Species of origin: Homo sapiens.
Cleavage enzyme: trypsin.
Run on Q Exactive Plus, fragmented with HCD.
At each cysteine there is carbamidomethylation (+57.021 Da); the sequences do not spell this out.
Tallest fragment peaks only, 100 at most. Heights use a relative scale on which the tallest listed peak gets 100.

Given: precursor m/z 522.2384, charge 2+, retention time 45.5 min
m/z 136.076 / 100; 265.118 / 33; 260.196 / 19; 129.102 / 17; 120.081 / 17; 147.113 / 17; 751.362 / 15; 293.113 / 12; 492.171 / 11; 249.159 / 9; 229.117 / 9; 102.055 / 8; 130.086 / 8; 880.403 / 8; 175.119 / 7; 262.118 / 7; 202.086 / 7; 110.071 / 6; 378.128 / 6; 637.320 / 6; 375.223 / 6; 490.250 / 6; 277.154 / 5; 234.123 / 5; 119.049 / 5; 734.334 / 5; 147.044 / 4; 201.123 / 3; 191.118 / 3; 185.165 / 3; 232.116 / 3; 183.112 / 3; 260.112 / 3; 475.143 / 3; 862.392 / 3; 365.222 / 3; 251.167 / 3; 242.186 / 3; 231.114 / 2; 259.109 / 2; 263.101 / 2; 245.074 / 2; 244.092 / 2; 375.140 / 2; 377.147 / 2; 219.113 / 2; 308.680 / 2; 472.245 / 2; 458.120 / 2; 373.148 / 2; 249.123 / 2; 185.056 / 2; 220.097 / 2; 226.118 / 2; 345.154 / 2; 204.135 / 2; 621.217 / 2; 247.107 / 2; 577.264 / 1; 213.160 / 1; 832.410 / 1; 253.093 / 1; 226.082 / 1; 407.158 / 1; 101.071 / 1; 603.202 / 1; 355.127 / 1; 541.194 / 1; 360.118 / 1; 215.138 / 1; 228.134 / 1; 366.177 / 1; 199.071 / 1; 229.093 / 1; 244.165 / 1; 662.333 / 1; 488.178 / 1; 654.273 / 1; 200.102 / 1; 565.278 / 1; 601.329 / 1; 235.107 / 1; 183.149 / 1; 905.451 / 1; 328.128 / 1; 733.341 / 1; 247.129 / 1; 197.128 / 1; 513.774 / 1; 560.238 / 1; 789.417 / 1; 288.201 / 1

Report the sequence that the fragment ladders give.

The precursor ion (m/z 522.2384, charge 2+) has a neutral mass of 1042.462 Da.

y series, C-terminal end first, starting from the mass of water plus a proton (19.018):
y1 147.113: +128.095 = K
y2 260.196: +113.083 = L/I
y3 375.223: +115.027 = D
y4 490.250: +115.027 = D
y5 637.320: +147.070 = F
y6 751.362: +114.042 = N
y7 880.403: +129.041 = E
Beyond the last y ion, up to the whole peptide (MH+): 163.07 = Y

Start at 1.007 (a proton) and follow the b series from the N-terminus:
b2 293.113: +292.106 = a gap (could be E + Y, in either order)
b3 407.158: +114.045 = N

It matches YENFDDIK, which is 1042.461 Da by calculation. The mass differences alone cannot distinguish L from I.

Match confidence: 99%
Peak annotations: {"147.113": "y1+", "260.196": "y2+", "375.223": "y3+", "490.250": "y4+", "637.320": "y5+", "751.362": "y6+", "880.403": "y7+", "293.113": "b2+", "407.158": "b3+", "129.102": "y1-H2O+", "130.086": "y1-NH3+", "242.186": "y2-H2O+", "734.334": "y6-NH3+", "862.392": "y7-H2O+", "265.118": "a2+", "201.123": "internal DI-CO", "226.082": "internal EN-H2O", "229.117": "internal DI", "234.123": "internal NF-CO", "235.107": "internal FD-CO", "244.092": "internal EN", "262.118": "internal NF", "263.101": "internal FD", "377.147": "internal NFD", "378.128": "internal FDD", "492.171": "internal NFDD", "102.055": "imm(E)", "120.081": "imm(F)", "136.076": "imm(Y)"}